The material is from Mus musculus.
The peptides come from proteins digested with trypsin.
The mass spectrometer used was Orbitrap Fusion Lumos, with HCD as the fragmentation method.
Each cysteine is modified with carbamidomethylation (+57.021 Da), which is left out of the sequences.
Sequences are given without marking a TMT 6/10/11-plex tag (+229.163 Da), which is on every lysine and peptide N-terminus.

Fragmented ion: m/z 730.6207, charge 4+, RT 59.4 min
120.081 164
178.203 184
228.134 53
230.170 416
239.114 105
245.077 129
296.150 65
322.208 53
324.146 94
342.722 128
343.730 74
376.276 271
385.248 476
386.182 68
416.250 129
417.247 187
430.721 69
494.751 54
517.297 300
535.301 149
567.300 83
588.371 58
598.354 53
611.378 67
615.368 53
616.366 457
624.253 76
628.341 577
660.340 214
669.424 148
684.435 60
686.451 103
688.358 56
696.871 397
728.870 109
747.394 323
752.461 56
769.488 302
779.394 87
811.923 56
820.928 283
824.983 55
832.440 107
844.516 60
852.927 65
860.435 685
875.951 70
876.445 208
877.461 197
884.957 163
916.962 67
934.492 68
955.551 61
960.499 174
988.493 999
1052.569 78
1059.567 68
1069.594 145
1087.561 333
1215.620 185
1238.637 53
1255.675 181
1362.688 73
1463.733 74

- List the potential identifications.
  WTVDEQVQFTHWNADM(+15.99)PGRK
Assignment confidence: high

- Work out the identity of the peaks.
  - 120.08: immonium F
- 228.13: int(QV)
- 230.17: intact tag
- 239.11: int(TH)
- 245.08: int(DE)
- 296.15: int(HW-28)
- 324.15: int(HW)
- 343.73: y4^2
- 376.28: y1
- 385.25: y5-64^2
- 386.18: int(FTH)
- 416.25: b1
- 417.25: y5^2
- 517.30: b2
- 535.30: y8-64^2
- 567.30: y8^2
- 588.37: a3
- 598.35: b3-18
- 616.37: b3
- 628.34: y9-64^2
- 660.34: y9^2
- 669.42: y4-17
- 686.45: y4
- 696.87: y10-64^2
- 728.87: y10^2
- 747.39: y11-64^2
- 769.49: y5-64
- 779.39: y11^2
- 820.93: y12-64^2
- 832.44: a5
- 852.93: y12^2
- 860.44: b5
- 884.96: y13-64^2
- 916.96: y13^2
- 955.55: y7-64
- 960.50: a6
- 988.49: b6
- 1059.57: a7
- 1069.59: y8-64
- 1087.56: b7
- 1215.62: b8
- 1255.68: y9-64
- 1362.69: b9
- 1463.73: b10

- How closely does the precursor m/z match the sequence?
  Using the theoretical m/z of 730.6208, one obtains an error of -0.1 ppm.

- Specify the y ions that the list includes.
  y1, y4, y5, y8, y9, y10, y11, y12 and y13.